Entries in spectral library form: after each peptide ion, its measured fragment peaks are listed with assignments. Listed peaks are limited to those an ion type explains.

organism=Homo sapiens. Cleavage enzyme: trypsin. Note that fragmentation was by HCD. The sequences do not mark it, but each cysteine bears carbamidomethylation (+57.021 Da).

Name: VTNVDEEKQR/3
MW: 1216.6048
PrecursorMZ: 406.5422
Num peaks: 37
173.128 26 a2
175.119 15 y1
183.113 3 b2-18
186.124 33 internal NV-28
187.108 4 internal VD-28
188.103 4 internal TN-28
198.088 5 internal TN-18
201.123 10 b2
214.119 6 internal NV
215.102 3 internal VD
216.098 44 internal TN
217.082 3 internal DE-28
245.077 3 internal DE
271.656 3 y4-18^2+
286.151 3 y2-17
297.156 3 b3-18
303.177 10 y2
315.167 3 b3
336.177 10 y5-18^2+
345.183 4 y5^2+
402.696 18 y6^2+
414.247 3 y3-17
431.272 22 y3
452.229 18 y7^2+
500.737 5 y8-17^2+
509.250 13 y8^2+
542.307 3 y4-18
551.265 4 y9-17^2+
559.776 7 y9^2+
560.315 27 y4
671.347 9 y5-18
689.357 40 y5
786.371 12 y6-18
804.384 100 y6
886.431 2 y7-17
903.453 30 y7
1017.501 3 y8
Assignment confidence: very strong